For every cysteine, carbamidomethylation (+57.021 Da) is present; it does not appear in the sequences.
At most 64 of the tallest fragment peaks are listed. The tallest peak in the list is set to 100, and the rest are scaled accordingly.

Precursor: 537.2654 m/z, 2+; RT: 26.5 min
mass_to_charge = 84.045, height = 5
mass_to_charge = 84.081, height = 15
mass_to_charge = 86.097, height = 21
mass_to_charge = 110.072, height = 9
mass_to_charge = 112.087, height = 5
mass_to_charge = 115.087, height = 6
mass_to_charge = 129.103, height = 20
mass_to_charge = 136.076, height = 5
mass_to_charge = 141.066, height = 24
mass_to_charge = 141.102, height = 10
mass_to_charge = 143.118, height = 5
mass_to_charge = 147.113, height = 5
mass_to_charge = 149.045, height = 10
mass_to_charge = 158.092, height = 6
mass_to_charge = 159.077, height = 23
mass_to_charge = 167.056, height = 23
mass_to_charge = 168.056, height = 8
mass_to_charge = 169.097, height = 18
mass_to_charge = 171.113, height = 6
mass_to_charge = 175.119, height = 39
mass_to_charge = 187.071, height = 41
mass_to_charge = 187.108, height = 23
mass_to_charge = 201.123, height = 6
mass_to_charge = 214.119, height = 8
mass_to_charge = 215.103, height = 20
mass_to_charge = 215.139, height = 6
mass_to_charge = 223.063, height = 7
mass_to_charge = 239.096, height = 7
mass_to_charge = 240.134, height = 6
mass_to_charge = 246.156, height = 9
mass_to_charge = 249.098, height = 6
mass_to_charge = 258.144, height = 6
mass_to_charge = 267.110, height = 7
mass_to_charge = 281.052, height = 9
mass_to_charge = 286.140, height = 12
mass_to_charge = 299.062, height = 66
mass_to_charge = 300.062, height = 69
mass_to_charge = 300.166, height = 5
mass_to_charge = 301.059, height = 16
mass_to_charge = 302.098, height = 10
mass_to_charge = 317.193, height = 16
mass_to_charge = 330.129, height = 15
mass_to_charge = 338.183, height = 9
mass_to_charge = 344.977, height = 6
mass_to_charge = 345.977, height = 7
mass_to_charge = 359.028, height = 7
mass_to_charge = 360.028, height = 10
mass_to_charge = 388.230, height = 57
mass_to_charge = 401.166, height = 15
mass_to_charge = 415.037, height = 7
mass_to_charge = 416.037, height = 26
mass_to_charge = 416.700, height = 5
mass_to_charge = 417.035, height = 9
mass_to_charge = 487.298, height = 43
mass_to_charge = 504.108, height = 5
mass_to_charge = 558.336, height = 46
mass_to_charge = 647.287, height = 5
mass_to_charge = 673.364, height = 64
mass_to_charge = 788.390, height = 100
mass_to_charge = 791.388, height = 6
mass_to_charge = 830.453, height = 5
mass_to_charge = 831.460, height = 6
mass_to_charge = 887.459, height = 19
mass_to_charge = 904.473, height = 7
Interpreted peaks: 175.119 -> y1; 246.156 -> y2; 317.193 -> y3; 388.230 -> y4; 487.298 -> y5; 558.336 -> y6; 673.364 -> y7; 788.390 -> y8; 887.459 -> y9; 187.071 -> b2; 286.140 -> b3; 401.166 -> b4; 158.092 -> y1-NH3; 300.166 -> y3-NH3; 159.077 -> a2; 258.144 -> a3; 143.118 -> int. AV-CO; 171.113 -> int. AV; 187.108 -> int. DV-CO; 214.119 -> int. AAA; 215.103 -> int. DV; 302.098 -> int. DDA; 330.129 -> int. DVD; 112.087 -> imm(R-NH3)
Best match: ADVDDAVAAAR
P(correct): 99%
Modified residues: none; Precursor error: +1.3 ppm; Share of listed intensity explained: 54%; Bonds covered: 9 of 10; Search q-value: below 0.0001; Taxon: Frankia alni

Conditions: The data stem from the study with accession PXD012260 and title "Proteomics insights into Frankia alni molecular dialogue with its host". The sample was sourced from Frankia alni ACN14a. Recorded for this sample: strain: ACN14a. Protein digestion was performed with trypsin. Instrument for these spectra: Q Exactive.